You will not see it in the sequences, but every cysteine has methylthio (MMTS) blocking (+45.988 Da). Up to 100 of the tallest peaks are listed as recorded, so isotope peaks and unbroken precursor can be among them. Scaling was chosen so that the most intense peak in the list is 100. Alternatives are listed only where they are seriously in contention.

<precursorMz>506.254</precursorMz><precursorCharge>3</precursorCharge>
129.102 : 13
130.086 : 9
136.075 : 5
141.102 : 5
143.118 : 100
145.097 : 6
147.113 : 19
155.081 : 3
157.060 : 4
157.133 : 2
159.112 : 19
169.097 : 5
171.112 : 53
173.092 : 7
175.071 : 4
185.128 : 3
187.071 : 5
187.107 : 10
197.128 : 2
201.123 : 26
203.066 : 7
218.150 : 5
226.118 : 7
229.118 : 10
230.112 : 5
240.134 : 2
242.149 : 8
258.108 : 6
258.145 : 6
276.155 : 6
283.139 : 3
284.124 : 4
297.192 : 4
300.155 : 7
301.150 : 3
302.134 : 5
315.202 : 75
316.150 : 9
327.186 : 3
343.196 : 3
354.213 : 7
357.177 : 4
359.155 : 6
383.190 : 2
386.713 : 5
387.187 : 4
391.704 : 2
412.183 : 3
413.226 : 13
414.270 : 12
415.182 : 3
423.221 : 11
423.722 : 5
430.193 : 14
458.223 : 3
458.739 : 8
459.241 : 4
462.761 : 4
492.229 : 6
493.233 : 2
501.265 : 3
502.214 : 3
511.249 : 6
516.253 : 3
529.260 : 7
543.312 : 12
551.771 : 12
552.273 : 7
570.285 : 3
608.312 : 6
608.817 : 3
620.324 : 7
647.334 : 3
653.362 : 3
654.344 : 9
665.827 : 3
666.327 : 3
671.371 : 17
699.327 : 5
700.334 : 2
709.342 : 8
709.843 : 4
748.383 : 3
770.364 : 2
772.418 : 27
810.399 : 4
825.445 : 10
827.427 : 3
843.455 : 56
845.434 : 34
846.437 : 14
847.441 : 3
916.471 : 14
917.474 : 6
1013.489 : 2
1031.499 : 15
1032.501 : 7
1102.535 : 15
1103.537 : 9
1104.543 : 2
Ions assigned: y1+ +K at 147.113, y2+ +E at 276.155, y4+ +SE at 492.229, y5+ +K at 620.324, y6+ +Q at 748.383, y7+ +P at 845.434, y7++ at 423.221, y8+ +A at 916.471, y8++ at 458.739, y9+ +D at 1031.499, y9++ at 516.253, y10+ +A at 1102.535, y10++ at 551.771, y11++ +I at 608.312, y12++ +D at 665.827, y13++ +S at 709.342, b2+ +VS at 187.107, b3+ +D at 302.134, y1-H2O+ at 129.102, y1-NH3+ at 130.086, y2-H2O+ at 258.145, y3-H2O+ at 387.187, y7-H2O+ at 827.427, y9-H2O+ at 1013.489, b2-H2O+ at 169.097, b3-H2O+ at 284.124, a2+ at 159.112, ADA internal at 258.108, DIA internal at 300.155, SDI internal at 316.150, PQK internal at 354.213, DAPQ internal at 412.183, DIAD internal at 415.182, PQKSE internal at 570.285, PQKSEE internal at 699.327, y7++ isotope at 423.722, y8++ isotope at 459.241, y4+ isotope at 493.233, y10++ isotope at 552.273, y11++ isotope at 608.817, y12++ isotope at 666.327, PQKSEE internal isotope at 700.334, y13++ isotope at 709.843, y7+ isotope at 846.437, y7+ 2nd isotope at 847.441, y8+ isotope at 917.474, y9+ isotope at 1032.501, y10+ isotope at 1103.537, y10+ 2nd isotope at 1104.543
Top hit: VSDIADAPQKSEEK [99%]
Mods: none
Formula: C63H105N17O26
Calculated mass: 1515.7417 Da
Explained intensity: 38%
Source protein: RRM domain-containing protein (AXG93_203s1170, A0A176VK52)
Protein positions: 292-305
Taxon: Marchantia polymorpha
Measured neutral mass: 1515.740 Da
Stretches of unproven order: S11-E12

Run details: The sample derives from Marchantia polymorpha. Digestion enzyme: trypsin. MS2 spectra: HCD, acquired on Orbitrap Exploris 480.